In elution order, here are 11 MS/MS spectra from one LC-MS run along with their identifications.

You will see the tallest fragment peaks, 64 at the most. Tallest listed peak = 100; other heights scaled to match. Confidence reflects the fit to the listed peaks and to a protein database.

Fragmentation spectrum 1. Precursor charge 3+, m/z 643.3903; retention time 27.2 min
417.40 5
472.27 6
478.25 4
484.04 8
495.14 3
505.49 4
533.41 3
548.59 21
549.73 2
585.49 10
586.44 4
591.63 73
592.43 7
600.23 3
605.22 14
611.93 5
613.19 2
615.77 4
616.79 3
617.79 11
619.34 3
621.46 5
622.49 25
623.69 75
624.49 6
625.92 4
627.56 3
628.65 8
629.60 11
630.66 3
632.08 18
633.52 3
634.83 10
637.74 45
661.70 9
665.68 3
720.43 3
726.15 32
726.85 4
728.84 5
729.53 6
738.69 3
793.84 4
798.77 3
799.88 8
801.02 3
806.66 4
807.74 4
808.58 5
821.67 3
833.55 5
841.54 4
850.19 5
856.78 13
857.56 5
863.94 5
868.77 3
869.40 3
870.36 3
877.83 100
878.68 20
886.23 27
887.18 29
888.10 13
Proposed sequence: [TMT6plex]-LEK[TMT6plex]HELIEFRR (prob. 0.99)
Ions assigned: {"478.25": "y3", "720.43": "y5", "833.55": "y6", "472.27": "b2", "548.59": "b5++", "605.22": "b6++", "661.70": "b7++", "726.15": "b8++", "799.88": "b9++", "877.83": "b10++", "585.49": "b10+++", "637.74": "p-H2O+++"}

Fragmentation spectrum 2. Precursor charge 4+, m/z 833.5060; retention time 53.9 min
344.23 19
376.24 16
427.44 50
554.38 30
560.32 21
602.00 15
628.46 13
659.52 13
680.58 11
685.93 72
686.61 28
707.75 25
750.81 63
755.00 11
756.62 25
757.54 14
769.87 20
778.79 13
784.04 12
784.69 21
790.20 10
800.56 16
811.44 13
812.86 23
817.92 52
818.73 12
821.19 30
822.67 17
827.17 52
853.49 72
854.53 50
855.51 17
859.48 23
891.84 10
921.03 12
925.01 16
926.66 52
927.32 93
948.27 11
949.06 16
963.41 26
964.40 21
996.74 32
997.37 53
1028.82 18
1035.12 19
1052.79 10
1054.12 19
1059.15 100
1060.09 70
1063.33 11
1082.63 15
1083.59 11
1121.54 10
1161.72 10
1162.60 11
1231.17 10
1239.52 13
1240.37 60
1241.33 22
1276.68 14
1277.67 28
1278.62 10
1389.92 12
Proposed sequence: [TMT6plex]-NPLPPSVGVADK[TMT6plex]K[TMT6plex]EETQPPVALK[TMT6plex] (prob. 0.98)
Taxon: Mus musculus
Ions assigned: {"376.24": "y1", "560.32": "y3", "659.52": "y4", "756.62": "y5", "853.49": "y6", "427.44": "y6++", "1082.63": "y8", "685.93": "y12+++", "1121.54": "y14++", "926.66": "y20+++", "344.23": "b1", "554.38": "b3", "1161.72": "b10", "1276.68": "b11", "817.92": "b12++", "707.75": "b14+++", "750.81": "b15+++", "859.48": "b18+++", "891.84": "b19+++", "757.54": "y5 13C", "854.53": "y6 13C", "1083.59": "y8 13C"}

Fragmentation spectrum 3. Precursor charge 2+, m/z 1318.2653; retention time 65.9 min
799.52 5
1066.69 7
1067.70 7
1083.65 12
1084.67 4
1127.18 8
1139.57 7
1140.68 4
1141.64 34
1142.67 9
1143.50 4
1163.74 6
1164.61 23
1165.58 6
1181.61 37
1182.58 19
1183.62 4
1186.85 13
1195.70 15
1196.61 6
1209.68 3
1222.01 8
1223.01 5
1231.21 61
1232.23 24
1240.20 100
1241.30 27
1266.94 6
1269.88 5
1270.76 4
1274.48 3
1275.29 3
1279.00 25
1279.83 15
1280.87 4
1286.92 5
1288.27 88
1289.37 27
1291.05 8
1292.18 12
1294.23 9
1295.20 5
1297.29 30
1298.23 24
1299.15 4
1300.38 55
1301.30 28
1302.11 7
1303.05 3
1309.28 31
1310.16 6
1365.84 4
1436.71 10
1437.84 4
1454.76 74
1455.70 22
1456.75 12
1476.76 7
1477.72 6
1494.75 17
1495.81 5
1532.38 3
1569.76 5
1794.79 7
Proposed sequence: [TMT6plex]-RLVSRPQDALEGVILSPSLEAR (prob. 0.90)
Taxon: Mus musculus
Ions assigned: {"1141.64": "y11", "1454.76": "y14", "1569.76": "y15", "1794.79": "y17", "1181.61": "b8", "1494.75": "b11", "1195.70": "b20++", "1231.21": "b21++", "1436.71": "y14-H2O", "1163.74": "b8-H2O", "1164.61": "b8-NH3", "1476.76": "b11-H2O", "1309.28": "p-H2O++", "1142.67": "y11 13C", "1165.58": "b8-NH3 13C", "1182.58": "b8 13C", "1455.70": "y14 13C", "1495.81": "b11 13C"}

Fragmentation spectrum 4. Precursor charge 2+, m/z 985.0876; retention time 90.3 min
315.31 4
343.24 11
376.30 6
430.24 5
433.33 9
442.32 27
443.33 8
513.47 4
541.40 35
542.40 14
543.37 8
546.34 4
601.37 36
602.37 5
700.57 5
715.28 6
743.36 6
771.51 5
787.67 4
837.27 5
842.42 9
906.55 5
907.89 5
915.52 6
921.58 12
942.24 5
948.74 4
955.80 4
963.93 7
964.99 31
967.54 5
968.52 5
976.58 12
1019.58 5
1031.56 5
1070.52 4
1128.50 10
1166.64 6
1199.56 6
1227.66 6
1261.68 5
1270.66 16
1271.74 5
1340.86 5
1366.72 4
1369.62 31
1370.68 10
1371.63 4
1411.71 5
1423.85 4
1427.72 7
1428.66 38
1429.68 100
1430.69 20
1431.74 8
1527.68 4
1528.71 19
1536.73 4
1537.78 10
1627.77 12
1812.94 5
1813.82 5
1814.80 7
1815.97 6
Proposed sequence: [TMT6plex]-LVVPATQC[Nethylmaleimide]GSLIGK[TMT6plex] (prob. 0.99)
Taxon: Mus musculus
Ions assigned: {"376.30": "y1", "433.33": "y2", "546.34": "y3", "1031.56": "y7", "1428.66": "y11", "343.24": "b1", "442.32": "b2", "541.40": "b3", "1166.64": "b8", "1423.85": "b11", "1536.73": "b12", "1411.71": "y11-NH3", "921.58": "b7-NH3", "315.31": "a1", "513.47": "a3", "443.33": "b2 13C", "542.40": "b3 13C"}

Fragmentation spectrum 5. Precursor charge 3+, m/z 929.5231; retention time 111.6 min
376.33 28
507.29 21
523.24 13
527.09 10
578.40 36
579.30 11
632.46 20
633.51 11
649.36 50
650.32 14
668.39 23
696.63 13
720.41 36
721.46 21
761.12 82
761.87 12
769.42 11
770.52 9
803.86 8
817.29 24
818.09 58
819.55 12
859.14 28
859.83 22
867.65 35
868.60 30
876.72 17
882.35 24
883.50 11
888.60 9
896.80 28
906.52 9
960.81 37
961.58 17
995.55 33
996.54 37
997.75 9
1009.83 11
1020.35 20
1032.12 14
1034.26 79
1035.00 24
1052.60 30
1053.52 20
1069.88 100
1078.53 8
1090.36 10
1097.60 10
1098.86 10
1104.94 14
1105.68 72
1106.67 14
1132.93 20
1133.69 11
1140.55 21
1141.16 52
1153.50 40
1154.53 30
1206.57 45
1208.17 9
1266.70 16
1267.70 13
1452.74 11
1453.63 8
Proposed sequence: [TMT6plex]-VVGFHLLGPNAGEITQGFAAAMK[TMT6plex] (prob. 0.99)
Taxon: Mus musculus
Ions assigned: {"376.33": "y1", "507.29": "y2", "578.40": "y3", "649.36": "y4", "720.41": "y5", "867.65": "y6", "1153.50": "y9", "1266.70": "y10", "1452.74": "y12", "819.55": "y14++", "896.80": "y16++", "1009.83": "y18++", "1078.53": "y19++", "769.42": "b5", "882.35": "b6", "995.55": "b7", "668.39": "b11++", "696.63": "b12++", "761.12": "b13++", "960.81": "b17++", "1034.26": "b18++", "1069.88": "b19++", "1104.94": "b20++", "1140.55": "b21++", "1206.57": "b22++", "906.52": "y7-H2O", "527.09": "b8++ or y8++", "632.46": "b4 or b10++", "859.14": "b15-H2O++ or y15-H2O++", "1052.60": "y8 or b8", "579.30": "y3 13C", "650.32": "y4 13C", "721.46": "y5 13C", "883.50": "b6 13C", "1154.53": "y9 13C", "1267.70": "y10 13C", "1453.63": "y12 13C"}

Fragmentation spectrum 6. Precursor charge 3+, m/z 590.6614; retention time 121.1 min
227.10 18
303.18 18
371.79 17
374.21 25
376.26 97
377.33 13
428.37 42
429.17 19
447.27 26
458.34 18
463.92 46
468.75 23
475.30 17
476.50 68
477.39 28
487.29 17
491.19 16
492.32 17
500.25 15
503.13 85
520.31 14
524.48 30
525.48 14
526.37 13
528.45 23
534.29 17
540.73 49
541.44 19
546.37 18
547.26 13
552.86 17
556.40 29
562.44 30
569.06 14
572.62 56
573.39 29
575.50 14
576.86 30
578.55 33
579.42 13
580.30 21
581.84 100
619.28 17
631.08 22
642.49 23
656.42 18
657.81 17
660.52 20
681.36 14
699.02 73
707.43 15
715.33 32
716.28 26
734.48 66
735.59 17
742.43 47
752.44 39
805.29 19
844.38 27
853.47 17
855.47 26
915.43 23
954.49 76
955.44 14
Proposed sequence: [TMT6plex]-NIVWIAEC[Nethylmaleimide]IAQR (prob. 0.90)
Taxon: Mus musculus
Ions assigned: {"303.18": "y2", "374.21": "y3", "487.29": "y4", "715.33": "y5", "844.38": "y6", "915.43": "y7", "458.34": "y7++", "657.81": "y10++", "556.40": "b3", "742.43": "b4", "855.47": "b5", "463.92": "b6++", "642.49": "b8++", "699.02": "b9++", "734.48": "b10++", "528.45": "b7++ or a3"}

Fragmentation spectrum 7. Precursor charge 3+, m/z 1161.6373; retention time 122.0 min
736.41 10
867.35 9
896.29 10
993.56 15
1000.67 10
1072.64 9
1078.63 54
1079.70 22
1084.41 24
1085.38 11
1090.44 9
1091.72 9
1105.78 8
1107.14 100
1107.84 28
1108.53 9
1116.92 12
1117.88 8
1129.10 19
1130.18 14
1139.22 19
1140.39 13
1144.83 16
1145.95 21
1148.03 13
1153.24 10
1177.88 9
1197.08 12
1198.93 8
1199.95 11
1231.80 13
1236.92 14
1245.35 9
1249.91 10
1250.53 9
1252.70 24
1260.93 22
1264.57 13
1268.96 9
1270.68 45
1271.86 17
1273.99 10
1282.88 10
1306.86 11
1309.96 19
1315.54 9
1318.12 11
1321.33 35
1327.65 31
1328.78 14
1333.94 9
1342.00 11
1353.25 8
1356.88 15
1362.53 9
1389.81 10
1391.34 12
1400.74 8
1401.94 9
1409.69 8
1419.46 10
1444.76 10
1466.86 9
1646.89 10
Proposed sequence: [TMT6plex]-WAQSGLIVSVGPPVESINPETVSGLSTGDK[TMT6plex] (prob. 0.90)
Taxon: Mus musculus
Ions assigned: {"736.41": "y5", "993.56": "y8", "1646.89": "y14", "867.35": "y15++", "1078.63": "y19++", "1107.14": "y20++", "1199.95": "y22++", "1249.91": "y23++", "1391.34": "y26++", "1084.41": "b8", "1270.68": "b10", "1327.65": "b11", "1252.70": "b10-H2O", "1085.38": "b8 13C", "1271.86": "b10 13C", "1328.78": "b11 13C"}

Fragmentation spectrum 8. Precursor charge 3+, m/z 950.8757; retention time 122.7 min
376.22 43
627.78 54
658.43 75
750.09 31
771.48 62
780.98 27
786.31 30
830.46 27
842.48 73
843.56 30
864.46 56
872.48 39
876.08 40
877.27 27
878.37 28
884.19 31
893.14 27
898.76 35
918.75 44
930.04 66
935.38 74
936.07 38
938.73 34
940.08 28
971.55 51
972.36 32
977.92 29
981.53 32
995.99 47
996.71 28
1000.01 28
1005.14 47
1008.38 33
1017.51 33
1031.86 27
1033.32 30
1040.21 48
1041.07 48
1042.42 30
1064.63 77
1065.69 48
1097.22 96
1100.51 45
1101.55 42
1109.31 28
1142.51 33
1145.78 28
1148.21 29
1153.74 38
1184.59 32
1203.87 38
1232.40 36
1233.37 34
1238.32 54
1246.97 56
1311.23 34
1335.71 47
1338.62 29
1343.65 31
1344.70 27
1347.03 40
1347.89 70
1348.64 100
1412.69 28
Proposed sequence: [TMT6plex]-EWLLAEETAATASAIEAMK[TMT6plex]K[TMT6plex] (prob. 0.99)
Taxon: Mus musculus
Ions assigned: {"376.22": "y1", "864.46": "y3", "1064.63": "y5", "1335.71": "y8", "876.08": "y13++", "1005.14": "y15++", "1097.22": "y17++", "1153.74": "y18++", "1246.97": "y19++", "658.43": "b3", "771.48": "b4", "842.48": "b5", "971.55": "b6", "1100.51": "b7", "1343.65": "b10", "1238.32": "b19++", "780.98": "y11-H2O++", "1031.86": "y16-H2O++ or y16-NH3++", "843.56": "b5 13C", "972.36": "b6 13C", "1065.69": "y5 13C", "1344.70": "b10 13C"}

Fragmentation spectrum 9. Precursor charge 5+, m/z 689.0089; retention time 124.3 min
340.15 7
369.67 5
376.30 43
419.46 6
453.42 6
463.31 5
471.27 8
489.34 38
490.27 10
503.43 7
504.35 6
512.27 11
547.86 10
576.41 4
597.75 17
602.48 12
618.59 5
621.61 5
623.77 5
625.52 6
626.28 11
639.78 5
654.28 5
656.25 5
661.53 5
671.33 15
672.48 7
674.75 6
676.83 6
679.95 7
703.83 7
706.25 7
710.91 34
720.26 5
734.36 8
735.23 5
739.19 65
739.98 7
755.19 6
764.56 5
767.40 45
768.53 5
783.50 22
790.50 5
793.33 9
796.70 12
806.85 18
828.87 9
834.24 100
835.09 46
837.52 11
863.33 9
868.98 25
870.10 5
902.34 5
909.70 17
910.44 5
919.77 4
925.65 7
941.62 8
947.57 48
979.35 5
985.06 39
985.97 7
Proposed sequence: [TMT6plex]-IPVQAVWAGWGHASENPK[TMT6plex]LPELLLK[TMT6plex] (prob. 0.99)
Taxon: Mus musculus
Ions assigned: {"376.30": "y1", "489.34": "y2", "602.48": "y3", "941.62": "y6", "783.50": "y17+++", "806.85": "y18+++", "868.98": "y19+++", "837.52": "b6", "512.27": "b7++", "547.86": "b8++", "796.70": "b18+++", "834.24": "b19+++", "947.57": "b22+++", "985.06": "b23+++", "793.33": "b13-H2O++ or b13-NH3++", "909.70": "b21+++ or b15++", "490.27": "y2 13C"}

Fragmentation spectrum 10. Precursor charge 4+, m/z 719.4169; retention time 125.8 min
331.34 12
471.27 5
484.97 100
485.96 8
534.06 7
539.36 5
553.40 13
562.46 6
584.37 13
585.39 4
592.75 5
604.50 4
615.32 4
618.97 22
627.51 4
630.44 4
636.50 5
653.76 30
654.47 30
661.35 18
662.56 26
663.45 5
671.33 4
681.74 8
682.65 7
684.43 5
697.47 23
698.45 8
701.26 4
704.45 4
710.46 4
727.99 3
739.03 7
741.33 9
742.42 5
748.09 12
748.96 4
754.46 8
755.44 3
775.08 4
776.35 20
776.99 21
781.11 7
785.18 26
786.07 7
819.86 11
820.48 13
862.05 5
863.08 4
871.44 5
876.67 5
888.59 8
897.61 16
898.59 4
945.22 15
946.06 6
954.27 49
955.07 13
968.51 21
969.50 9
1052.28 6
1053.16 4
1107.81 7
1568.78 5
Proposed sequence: [TMT6plex]-QILLGPNTGLSGGMPGALPPLPGK[TMT6plex]M (prob. 0.99)
Taxon: Mus musculus
Ions assigned: {"661.35": "y4", "331.34": "y4++", "871.44": "y6", "968.51": "y7", "484.97": "y7++", "748.09": "y13++", "819.86": "y15++", "876.67": "y16++", "471.27": "b2", "584.37": "b3", "697.47": "b4", "754.46": "b5", "618.97": "b10++", "662.56": "b11++", "1568.78": "b14", "785.18": "b14++", "862.05": "b16++", "897.61": "b17++", "954.27": "b18++", "1107.81": "b21++", "888.59": "b17-H2O++", "945.22": "b18-H2O++", "585.39": "b3 13C", "698.45": "b4 13C", "755.44": "b5 13C", "969.50": "y7 13C"}

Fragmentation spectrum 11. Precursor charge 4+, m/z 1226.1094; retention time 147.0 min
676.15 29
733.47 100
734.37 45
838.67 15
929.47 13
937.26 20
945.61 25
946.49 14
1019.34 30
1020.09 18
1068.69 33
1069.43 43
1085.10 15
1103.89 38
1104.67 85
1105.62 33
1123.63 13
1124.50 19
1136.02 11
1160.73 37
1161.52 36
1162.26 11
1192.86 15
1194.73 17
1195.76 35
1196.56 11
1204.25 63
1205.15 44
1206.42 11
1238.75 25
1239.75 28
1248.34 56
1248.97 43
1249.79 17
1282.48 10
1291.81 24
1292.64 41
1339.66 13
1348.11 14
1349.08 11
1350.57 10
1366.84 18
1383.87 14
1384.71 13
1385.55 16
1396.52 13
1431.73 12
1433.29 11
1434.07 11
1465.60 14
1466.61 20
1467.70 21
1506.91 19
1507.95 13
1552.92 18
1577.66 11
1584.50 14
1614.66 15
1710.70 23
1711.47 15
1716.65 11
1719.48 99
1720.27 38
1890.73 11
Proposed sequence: [TMT6plex]-SSDC[Nethylmaleimide]MK[TMT6plex]DDPITLFVALSPQGTAQGELFLDDGHTFNYQTR (prob. 0.90)
Taxon: Mus musculus
Ions assigned: {"929.47": "y7", "1123.63": "y9", "1238.75": "y10", "1466.61": "y12", "1136.02": "y20++", "1248.34": "y22++", "1291.81": "y23++", "1348.11": "y24++", "1383.87": "y25++", "1433.29": "y26++", "1506.91": "y27++", "1350.57": "b7", "676.15": "b7++", "1465.60": "b8", "733.47": "b8++", "838.67": "b10++", "945.61": "b12++", "1019.34": "b13++", "1068.69": "b14++", "1103.89": "b15++", "1160.73": "b16++", "1204.25": "b17++", "1431.73": "b22++", "1467.70": "y12 13C"}

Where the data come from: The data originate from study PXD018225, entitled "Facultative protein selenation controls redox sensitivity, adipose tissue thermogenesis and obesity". Sample from Mus musculus. Proteolytic enzyme: trypsin. These are CID spectra acquired on LTQ Orbitrap Velos. Low-resolution MS/MS; allow 0.5 m/z on fragment masses.